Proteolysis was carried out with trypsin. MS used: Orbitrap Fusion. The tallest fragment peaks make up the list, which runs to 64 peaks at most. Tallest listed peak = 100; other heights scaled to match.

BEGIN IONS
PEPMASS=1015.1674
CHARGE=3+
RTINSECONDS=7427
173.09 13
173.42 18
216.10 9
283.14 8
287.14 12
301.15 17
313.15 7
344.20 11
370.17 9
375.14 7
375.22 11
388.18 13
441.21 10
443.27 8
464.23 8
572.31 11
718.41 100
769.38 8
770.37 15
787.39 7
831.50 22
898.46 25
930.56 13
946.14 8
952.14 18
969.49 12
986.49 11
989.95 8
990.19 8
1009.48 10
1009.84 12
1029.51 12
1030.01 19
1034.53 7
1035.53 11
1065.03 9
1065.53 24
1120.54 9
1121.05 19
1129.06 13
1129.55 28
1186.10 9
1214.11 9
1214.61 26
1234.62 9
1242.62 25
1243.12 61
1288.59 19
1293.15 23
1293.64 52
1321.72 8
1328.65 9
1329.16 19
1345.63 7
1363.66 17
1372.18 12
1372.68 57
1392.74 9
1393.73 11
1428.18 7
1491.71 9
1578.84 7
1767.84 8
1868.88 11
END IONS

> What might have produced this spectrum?
TAQSATGGIQASYDDGKADEFVIPFVVEK
Certainty: near certain
Next best: none found

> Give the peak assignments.
m/z 375.22: y3
m/z 718.41: y6
m/z 831.50: y7
m/z 930.56: y8
m/z 1321.72: y11
m/z 1392.74: y12
m/z 1029.51: y18^2+
m/z 1065.03: y19^2+
m/z 1129.06: y20^2+
m/z 1214.11: y22^2+
m/z 1242.62: y23^2+
m/z 1293.15: y24^2+
m/z 1328.65: y25^2+
m/z 1372.18: y26^2+
m/z 173.09: b2
m/z 301.15: b3
m/z 388.18: b4
m/z 787.39: b9
m/z 986.49: b11
m/z 1120.54: y20-NH3^2+
m/z 1363.66: y26-NH3^2+
m/z 283.14: b3-H2O
m/z 370.17: b4-H2O
m/z 441.21: b5-H2O
m/z 769.38: b9-H2O
m/z 770.37: b9-NH3
m/z 1009.48: precursor-NH3^3+
m/z 216.10: internal QS
m/z 287.14: internal AQS
m/z 344.20: internal PFV
m/z 443.27: internal PFVV
m/z 572.31: internal PFVVE
m/z 1030.01: y18^2+ isotope
m/z 1121.05: y20-NH3^2+ isotope
m/z 1129.55: y20^2+ isotope
m/z 1243.12: y23^2+ isotope
m/z 1293.64: y24^2+ isotope
m/z 1329.16: y25^2+ isotope
m/z 1393.73: y12 isotope